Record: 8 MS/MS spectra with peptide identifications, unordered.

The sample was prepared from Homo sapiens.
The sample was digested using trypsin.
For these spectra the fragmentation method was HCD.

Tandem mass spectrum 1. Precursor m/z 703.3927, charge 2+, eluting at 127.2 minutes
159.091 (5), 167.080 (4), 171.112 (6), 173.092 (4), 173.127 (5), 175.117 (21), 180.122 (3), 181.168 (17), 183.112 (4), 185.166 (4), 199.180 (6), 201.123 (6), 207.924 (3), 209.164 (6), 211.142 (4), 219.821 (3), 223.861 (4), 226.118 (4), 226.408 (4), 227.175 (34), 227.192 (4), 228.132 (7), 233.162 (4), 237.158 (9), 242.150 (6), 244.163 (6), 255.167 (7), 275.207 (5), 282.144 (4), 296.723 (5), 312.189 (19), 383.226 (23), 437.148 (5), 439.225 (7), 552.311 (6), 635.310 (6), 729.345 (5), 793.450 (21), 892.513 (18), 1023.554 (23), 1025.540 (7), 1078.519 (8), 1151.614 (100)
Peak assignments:
175.117	y1
439.225	y3
552.311	y4
793.450	y6
892.513	y7
1023.554	y8
1151.614	y10
255.167	b2
312.189	b3
383.226	b4
237.158	b2-H2O
227.175	a2
228.132	VQ internal
242.150	QI internal
Putative IDs:
1. (ac)-IVGAMVQIITYR	highly likely, 90%
Mods: acetylation on the N-terminus
Elemental formula: C64H108N16O17S
Precursor mass error: -6.4 ppm
Share of listed intensity explained: 67%
Measured neutral mass: 1404.771 Da

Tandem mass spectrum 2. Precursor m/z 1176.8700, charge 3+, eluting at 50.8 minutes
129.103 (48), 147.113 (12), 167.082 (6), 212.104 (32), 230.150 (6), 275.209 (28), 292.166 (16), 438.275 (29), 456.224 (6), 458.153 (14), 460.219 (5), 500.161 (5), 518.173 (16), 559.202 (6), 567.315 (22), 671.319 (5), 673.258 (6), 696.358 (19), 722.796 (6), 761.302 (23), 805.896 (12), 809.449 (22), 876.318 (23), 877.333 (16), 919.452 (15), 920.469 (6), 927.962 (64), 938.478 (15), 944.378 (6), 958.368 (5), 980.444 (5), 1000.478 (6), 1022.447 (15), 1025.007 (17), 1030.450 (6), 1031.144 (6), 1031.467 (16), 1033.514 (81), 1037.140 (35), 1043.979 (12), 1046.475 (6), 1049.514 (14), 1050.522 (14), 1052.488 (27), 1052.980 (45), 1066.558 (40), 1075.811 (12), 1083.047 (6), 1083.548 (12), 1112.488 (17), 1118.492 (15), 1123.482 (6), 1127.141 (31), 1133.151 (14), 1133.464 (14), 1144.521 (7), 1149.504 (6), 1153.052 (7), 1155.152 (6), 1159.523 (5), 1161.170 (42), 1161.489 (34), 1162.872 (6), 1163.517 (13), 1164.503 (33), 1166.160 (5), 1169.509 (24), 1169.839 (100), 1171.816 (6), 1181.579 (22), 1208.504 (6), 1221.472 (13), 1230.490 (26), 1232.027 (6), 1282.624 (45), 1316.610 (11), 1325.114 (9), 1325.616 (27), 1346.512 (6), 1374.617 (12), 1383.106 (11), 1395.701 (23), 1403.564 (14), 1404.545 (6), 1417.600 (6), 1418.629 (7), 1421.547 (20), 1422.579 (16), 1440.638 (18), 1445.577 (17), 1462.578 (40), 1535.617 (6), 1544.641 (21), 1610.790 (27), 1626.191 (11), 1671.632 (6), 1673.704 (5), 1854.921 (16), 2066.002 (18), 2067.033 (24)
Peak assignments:
147.113	y1
275.209	y2
438.275	y3
567.315	y4
696.358	y5
809.449	y6
938.478	y7
1066.558	y8
1181.579	y9
1282.624	y10
1395.701	y11
1610.790	y13
805.896	y13²⁺
1854.921	y15
927.962	y15²⁺
2066.002	y17
1033.514	y17²⁺
1083.047	y18²⁺
518.173	b5
1232.027	b22²⁺
129.103	y1-H2O
920.469	y7-H2O
1049.514	y8-NH3
919.452	y15-NH3²⁺
1025.007	y17-NH3²⁺
500.161	b5-H2O
559.202	b10-NH3²⁺
1346.512	b12-H2O
1445.577	b13-H2O
456.224	PNPF internal
460.219	PFSQ internal
671.319	PNPFSQ internal
1050.522	y8-NH3 iso1
1083.548	y18²⁺ iso1
Putative IDs:
1. GDEDTK(ac)DDSEETVPNPFSQLTDQELEEYKK	highly likely, 85%
2. (ac)-GDEDTKDDSEETVPNPFSQLTDQELEEYKK	less likely, 15%
Mods: acetylation on K6
Elemental formula: C149H226N36O63
Precursor mass error: +8.3 ppm
Share of listed intensity explained: 40%
Measured neutral mass: 3527.588 Da

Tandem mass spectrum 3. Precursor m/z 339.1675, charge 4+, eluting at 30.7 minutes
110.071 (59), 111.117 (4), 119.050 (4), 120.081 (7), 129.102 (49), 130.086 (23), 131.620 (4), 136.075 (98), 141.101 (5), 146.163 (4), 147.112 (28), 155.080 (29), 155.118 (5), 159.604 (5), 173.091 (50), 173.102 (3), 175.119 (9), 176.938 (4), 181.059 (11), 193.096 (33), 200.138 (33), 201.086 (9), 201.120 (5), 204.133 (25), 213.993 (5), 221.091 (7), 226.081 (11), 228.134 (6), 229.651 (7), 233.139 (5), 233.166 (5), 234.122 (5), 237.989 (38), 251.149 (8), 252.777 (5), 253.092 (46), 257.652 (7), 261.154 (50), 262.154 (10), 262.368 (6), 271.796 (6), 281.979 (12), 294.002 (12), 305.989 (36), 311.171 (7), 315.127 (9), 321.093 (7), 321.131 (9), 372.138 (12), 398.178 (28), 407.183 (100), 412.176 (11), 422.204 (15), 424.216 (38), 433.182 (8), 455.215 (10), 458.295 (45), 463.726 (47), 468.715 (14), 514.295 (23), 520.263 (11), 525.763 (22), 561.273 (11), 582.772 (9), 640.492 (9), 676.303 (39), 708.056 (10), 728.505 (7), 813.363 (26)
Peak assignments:
147.112	y1
204.133	y2
261.154	y3
424.216	y4
561.273	y5
676.303	y6
813.363	y7
407.183	y7²⁺
463.726	y8²⁺
520.263	y9²⁺
201.086	b2
315.127	b3
129.102	y1-H2O
130.086	y1-NH3
398.178	y7-H2O²⁺
455.215	y8-NH3²⁺
173.091	a2
193.096	YG-CO internal
200.138	NL-CO internal
221.091	YG internal
228.134	NL internal
251.149	LH internal
253.092	HD internal
110.071	immonium H
136.075	immonium Y
Putative IDs:
1. AENLLHDHYGGK	almost certain, 99%
Mods: none
Elemental formula: C59H88N18O19
Precursor mass error: -4.7 ppm
Share of listed intensity explained: 64%
Measured neutral mass: 1352.641 Da

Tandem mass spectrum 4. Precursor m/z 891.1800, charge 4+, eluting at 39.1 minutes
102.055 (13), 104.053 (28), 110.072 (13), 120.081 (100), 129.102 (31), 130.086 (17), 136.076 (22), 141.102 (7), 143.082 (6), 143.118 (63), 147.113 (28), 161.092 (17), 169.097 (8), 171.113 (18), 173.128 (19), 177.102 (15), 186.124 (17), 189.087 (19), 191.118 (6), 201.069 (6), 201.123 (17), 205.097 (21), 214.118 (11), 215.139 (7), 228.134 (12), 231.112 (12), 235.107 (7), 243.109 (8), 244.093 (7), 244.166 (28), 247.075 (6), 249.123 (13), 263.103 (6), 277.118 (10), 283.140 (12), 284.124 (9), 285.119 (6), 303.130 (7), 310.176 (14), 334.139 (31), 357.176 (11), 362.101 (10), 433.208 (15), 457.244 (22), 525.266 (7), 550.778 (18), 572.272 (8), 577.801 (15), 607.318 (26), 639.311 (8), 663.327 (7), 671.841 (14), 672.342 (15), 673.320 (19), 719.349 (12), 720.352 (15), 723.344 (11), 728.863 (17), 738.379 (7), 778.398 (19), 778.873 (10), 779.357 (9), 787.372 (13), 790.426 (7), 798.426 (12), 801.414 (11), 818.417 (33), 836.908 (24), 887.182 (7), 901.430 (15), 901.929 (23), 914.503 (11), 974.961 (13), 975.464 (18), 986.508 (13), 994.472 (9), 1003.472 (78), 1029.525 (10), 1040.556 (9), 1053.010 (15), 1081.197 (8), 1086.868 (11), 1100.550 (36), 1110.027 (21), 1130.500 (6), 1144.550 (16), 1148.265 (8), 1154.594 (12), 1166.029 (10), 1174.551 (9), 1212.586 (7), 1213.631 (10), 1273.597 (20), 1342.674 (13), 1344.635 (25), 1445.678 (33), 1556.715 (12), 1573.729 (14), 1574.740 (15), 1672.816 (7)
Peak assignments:
147.113	y1
310.176	y2
457.244	y3
572.272	y4
673.320	y5
801.414	y6
914.503	y7
1029.525	y8
1144.550	y9
1273.597	y10
1344.635	y11
1445.678	y12
723.344	y12²⁺
1573.729	y13
787.372	y13²⁺
1672.816	y14
836.908	y14²⁺
901.430	y15²⁺
974.961	y16²⁺
1003.472	y17²⁺
1053.010	y18²⁺
1110.027	y19²⁺
1174.551	y20²⁺
1086.868	y28³⁺
189.087	b2
303.130	b3
719.349	b6
818.417	b7
986.508	b9
1100.550	b10
550.778	b10²⁺
1213.631	b11
607.318	b11²⁺
1342.674	b12
671.841	b12²⁺
728.863	b13²⁺
778.398	b14²⁺
129.102	y1-H2O
130.086	y1-NH3
1556.715	y13-NH3
994.472	y17-H2O²⁺
1166.029	y20-NH3²⁺
285.119	b3-H2O
663.327	b12-NH3²⁺
720.352	b13-NH3²⁺
161.092	a2
790.426	a7
141.102	PA-CO internal
169.097	PA internal
177.102	GF-CO internal
186.124	NV-CO internal
205.097	GF internal
214.118	NV internal
228.134	NL internal
235.107	DF-CO internal
244.093	EN internal
249.123	FE-CO internal
263.103	DF internal
277.118	FE internal
283.140	PAN internal
334.139	GFE internal
357.176	NLE internal
433.208	VGFE internal
525.266	PANLE internal
639.311	PANLEN internal
102.055	immonium E
120.081	immonium F
136.076	immonium Y
672.342	b12²⁺ iso1
901.929	y15²⁺ iso1
975.464	y16²⁺ iso1
1574.740	y13 iso1
Putative IDs:
1. TSNPYRVPANLENVGFEVQTAEDDLKTDFYK via the M+1 peak	highly likely, 90%
Mods: none
Elemental formula: C158H238N40O54
Share of listed intensity explained: 77%
Measured neutral mass: 3560.691 Da (M+1 peak)

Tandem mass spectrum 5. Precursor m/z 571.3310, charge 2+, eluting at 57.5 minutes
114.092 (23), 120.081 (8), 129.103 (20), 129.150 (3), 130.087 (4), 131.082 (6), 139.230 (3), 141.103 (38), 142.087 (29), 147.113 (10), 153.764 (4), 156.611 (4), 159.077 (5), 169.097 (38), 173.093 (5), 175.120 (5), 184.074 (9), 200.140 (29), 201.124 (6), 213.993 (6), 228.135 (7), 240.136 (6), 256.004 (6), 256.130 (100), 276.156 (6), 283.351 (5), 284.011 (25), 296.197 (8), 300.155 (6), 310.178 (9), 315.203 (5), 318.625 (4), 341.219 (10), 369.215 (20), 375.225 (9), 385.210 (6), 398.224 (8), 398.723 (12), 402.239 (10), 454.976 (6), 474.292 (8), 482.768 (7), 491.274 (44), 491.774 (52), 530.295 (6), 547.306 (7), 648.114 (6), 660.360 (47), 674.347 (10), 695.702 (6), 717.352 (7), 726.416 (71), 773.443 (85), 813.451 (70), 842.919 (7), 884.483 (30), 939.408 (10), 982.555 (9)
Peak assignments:
147.113	y1
276.156	y2
375.225	y3
474.292	y4
660.360	y6
773.443	y7
142.087	b1
256.130	b2
369.215	b3
129.103	y1-H2O
130.087	y1-NH3
982.555	y9-H2O
114.092	a1
228.135	a2
341.219	a3
300.155	LGE internal
385.210	GEVV internal
Putative IDs:
1. (ac)-VNILGEVVEK	almost certain, 99%
Mods: acetylation on the N-terminus
Elemental formula: C51H88N12O17
Precursor mass error: +7.4 ppm
Share of listed intensity explained: 40%
Measured neutral mass: 1140.647 Da

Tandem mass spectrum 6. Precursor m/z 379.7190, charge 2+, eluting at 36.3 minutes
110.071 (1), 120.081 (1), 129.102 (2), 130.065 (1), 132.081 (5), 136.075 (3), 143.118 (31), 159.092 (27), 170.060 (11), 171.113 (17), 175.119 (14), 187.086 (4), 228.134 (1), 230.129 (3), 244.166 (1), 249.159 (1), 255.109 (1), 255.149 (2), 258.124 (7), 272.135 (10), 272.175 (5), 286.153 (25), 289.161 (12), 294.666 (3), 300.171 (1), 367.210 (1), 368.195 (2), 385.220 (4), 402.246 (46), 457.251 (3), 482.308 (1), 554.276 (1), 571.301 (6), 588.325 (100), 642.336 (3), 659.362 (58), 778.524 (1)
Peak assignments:
175.119	y1
289.161	y2
402.246	y3
588.325	y4
294.666	y4²⁺
659.362	y5
171.113	b2
272.135	y2-NH3
385.220	y3-NH3
571.301	y4-NH3
286.153	y4-NH3²⁺
642.336	y5-NH3
143.118	a2
228.134	LN internal
230.129	AW-CO internal
258.124	AW internal
272.175	WL-CO internal
300.171	WL internal
159.092	immonium W
Putative IDs:
1. VAWLNR	almost certain, 99%
Mods: none
Elemental formula: C35H55N11O8
Precursor mass error: -0.1 ppm
Share of listed intensity explained: 89%
Measured neutral mass: 757.423 Da

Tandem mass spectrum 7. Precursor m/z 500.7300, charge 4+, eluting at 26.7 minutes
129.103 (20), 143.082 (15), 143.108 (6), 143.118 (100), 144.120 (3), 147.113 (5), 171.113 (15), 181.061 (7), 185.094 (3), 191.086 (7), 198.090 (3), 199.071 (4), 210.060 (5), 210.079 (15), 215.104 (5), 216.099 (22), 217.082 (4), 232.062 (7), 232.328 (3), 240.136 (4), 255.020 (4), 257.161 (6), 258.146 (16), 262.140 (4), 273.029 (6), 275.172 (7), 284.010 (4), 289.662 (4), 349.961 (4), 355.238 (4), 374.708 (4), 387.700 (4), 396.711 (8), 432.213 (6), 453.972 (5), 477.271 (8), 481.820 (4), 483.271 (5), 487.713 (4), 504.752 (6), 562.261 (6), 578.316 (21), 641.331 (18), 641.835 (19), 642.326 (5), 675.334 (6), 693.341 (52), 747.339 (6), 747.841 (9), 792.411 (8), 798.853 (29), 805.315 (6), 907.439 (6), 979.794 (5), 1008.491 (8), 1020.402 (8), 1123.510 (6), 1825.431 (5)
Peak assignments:
147.113	y1
262.140	y2
477.271	y4
578.316	y5
289.662	y5²⁺
693.341	y6
792.411	y7
396.711	y7²⁺
907.439	y8
1008.491	y9
504.752	y9²⁺
1123.510	y10
562.261	y10²⁺
171.113	b2
258.146	b3
129.103	y1-H2O
675.334	y6-H2O
387.700	y7-H2O²⁺
798.853	y15-H2O²⁺
240.136	b3-H2O
143.118	a2
198.090	SQ-H2O internal
199.071	DT-H2O internal
215.104	DV internal
216.099	SQ internal
217.082	DT internal
432.213	DTSK internal
144.120	a2 iso1
Putative IDs:
1. GLSQMTTSADTDVDTSKDK	highly likely, 90%
Mods: none
Elemental formula: C79H134N22O36S
Precursor mass error: -7.1 ppm
Share of listed intensity explained: 65%
Measured neutral mass: 1998.891 Da

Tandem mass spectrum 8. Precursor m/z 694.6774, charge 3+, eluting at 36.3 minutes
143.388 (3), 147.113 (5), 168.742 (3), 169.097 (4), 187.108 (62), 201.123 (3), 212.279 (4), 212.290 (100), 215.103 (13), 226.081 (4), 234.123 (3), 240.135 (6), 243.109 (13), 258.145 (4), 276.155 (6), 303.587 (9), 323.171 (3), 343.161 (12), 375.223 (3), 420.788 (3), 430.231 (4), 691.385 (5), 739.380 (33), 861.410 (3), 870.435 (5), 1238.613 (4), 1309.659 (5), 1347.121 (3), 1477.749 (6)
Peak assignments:
147.113	y1
276.155	y2
375.223	y3
1238.613	y10
1309.659	y11
1477.749	y13
739.380	y13²⁺
215.103	b2
343.161	b3
258.145	y2-H2O
187.108	a2
169.097	PA internal
240.135	PAA internal
243.109	QN internal
Putative IDs:
1. DVQNFPAATDEKDKFVEK via the M+1 peak	highly likely, 90%
Mods: none
Elemental formula: C92H141N23O32
Share of listed intensity explained: 53%
Measured neutral mass: 2081.010 Da (M+1 peak)